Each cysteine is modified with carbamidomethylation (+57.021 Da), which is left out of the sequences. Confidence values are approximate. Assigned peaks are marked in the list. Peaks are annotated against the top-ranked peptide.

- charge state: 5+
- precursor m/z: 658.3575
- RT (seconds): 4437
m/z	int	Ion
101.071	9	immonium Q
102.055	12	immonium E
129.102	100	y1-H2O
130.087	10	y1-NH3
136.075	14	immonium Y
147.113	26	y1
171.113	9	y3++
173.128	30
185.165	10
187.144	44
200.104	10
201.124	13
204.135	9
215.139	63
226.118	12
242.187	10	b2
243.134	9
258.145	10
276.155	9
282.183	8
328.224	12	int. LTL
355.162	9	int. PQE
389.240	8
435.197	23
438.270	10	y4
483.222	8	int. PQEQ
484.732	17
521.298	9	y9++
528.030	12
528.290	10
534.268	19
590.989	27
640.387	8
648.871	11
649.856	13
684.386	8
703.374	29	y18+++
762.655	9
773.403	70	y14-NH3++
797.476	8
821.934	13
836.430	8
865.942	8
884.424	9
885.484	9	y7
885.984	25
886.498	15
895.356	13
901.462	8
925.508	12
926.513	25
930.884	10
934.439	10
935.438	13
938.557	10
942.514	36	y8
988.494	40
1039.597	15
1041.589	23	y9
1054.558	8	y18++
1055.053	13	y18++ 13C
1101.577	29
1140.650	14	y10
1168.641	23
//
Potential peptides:
1) IKPQEQLTLEPYERDHAVVVGQYRPPPK, 90%
PTMs: none; Formula: C149H235N41O43; Calculated mass: 3286.7462 Da; Error: +1.5 ppm; Explained intensity: 39%; Backbone bonds with an ion: 9 of 27; From protein: rRNA 2'-O-methyltransferase fibrillarin (DPMN_058230, A0A9D4HF98); Residues: 318-345; Observed mass: 3286.751 Da

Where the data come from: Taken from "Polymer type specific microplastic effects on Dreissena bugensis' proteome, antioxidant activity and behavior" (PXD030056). The sample derives from Dreissena rostriformis bugensis. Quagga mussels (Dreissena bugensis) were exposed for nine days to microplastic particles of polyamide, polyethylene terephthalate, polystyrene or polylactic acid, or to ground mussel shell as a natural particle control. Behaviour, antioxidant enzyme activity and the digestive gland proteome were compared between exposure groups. Conditions of this sample: material: digestive gland. The proteins were cleaved with trypsin. What were the spectra measured on? Q Exactive HF-X.